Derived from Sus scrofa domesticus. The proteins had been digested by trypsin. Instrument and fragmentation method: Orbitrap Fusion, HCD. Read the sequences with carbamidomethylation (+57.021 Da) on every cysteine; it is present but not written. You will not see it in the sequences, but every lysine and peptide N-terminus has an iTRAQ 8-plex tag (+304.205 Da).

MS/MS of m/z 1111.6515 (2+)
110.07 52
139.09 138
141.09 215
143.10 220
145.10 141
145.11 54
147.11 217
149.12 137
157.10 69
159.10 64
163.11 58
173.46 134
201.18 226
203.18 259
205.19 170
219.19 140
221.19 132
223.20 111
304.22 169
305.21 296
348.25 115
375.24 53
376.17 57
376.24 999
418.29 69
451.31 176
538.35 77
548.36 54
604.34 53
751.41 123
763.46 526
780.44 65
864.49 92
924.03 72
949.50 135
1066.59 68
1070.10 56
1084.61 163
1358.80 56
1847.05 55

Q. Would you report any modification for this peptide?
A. No, there is none to report.

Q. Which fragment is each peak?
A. 305.21 -> whole tag, 348.25 -> a1, 376.17 -> PMF internal, 376.24 -> b1, 451.31 -> y1, 538.35 -> y2, 604.34 -> b3, 751.41 -> b4, 763.46 -> y4, 864.49 -> b5, 924.03 -> y10^2, 1084.61 -> PMFIYK internal, 1358.80 -> y6, 1847.05 -> y10

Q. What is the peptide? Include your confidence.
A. APMFIYKPQSK - confident, 99%

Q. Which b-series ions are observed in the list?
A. b1, b3, b4 and b5.

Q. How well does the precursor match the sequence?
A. With a calculated m/z of 1111.6603, the error comes to -7.9 ppm.